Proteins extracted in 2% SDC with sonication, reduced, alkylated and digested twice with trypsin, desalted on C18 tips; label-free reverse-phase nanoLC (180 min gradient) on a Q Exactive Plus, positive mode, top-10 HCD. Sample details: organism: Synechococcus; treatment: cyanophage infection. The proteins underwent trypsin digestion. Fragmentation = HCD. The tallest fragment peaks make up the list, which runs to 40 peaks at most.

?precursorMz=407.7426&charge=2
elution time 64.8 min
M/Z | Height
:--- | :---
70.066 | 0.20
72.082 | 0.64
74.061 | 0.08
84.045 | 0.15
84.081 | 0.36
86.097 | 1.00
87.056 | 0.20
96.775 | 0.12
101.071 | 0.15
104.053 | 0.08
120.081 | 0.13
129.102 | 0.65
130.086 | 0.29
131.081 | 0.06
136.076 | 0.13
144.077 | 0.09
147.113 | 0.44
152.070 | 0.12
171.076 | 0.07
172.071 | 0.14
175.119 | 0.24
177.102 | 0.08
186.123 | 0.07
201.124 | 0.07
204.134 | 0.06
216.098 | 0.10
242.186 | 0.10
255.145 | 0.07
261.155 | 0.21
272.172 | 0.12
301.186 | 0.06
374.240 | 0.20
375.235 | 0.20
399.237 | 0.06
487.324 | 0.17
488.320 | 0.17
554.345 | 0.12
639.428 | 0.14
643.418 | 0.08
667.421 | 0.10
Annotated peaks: {"immonium V": 72.082, "immonium K-NH3": 84.081, "immonium L/I": 86.097, "a1": 87.056, "y1-H2O": 129.102, "y1-NH3": 130.086, "a2": 144.077, "y1": 147.113, "b2": 172.071, "y2-H2O": 186.123, "y2": 204.134, "y3": 261.155, "y4": 374.240, "y5": 487.324, "y7": 643.418}
What it could be:
* [+57.0215]-GGGVILGGK	0.65
Observed mass: 813.471 Da